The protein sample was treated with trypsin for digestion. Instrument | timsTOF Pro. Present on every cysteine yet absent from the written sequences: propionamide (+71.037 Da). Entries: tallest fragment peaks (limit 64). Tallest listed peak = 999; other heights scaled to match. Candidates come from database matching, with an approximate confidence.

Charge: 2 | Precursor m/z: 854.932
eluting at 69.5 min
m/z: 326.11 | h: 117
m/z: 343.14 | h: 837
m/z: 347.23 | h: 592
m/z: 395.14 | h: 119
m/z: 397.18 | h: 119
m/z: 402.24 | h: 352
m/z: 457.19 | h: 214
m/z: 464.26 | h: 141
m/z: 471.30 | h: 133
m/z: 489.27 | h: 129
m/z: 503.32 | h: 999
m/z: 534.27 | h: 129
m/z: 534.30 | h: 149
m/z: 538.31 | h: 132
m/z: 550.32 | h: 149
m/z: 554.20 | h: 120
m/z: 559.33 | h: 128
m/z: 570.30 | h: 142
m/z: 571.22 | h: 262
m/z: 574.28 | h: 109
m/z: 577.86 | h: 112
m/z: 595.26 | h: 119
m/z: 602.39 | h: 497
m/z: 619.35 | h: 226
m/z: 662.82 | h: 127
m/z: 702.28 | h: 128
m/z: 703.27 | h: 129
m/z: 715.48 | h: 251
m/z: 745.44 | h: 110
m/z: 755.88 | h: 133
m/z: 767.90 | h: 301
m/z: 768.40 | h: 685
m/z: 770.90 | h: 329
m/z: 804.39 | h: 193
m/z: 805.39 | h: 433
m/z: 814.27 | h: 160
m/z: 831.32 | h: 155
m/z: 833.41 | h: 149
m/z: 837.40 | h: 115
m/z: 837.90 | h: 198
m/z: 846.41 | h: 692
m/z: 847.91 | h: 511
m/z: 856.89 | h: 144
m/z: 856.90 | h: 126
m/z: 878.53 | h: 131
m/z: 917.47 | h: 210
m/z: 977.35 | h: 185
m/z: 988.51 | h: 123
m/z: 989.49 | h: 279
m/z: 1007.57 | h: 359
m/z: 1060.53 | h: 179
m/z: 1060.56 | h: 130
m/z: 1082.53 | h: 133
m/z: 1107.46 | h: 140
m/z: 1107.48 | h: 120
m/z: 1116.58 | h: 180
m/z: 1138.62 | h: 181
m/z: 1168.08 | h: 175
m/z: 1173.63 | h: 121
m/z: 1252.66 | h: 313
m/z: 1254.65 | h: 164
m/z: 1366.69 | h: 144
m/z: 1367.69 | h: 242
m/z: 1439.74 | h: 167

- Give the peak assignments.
  347.23: y3, 503.32: y5, 602.39: y6, 715.48: y7, 878.53: y8, 1007.57: y9, 1138.62: y10, 1252.66: y11, 1366.69: y12, 767.90: y14 2+, 343.14: b3, 457.19: b4, 571.22: b5, 702.28: b6, 831.32: b7, 1107.46: b9, 554.20: b5-NH3, 814.27: b7-NH3, 977.35: b8-NH3, 846.41: parent-NH3 2+, 397.18: int. PANN

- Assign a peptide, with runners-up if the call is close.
  CPANNMEYLVGVSIK (very high)

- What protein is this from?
  Intermembrane lipid transfer protein VPS13C (VPS13C, Q709C8), residues 2842 to 2856.

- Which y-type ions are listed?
  y3, y5, y6, y7, y8, y9, y10, y11, y12 and y14.

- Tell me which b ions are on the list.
  b3, b4, b5, b6, b7 and b9.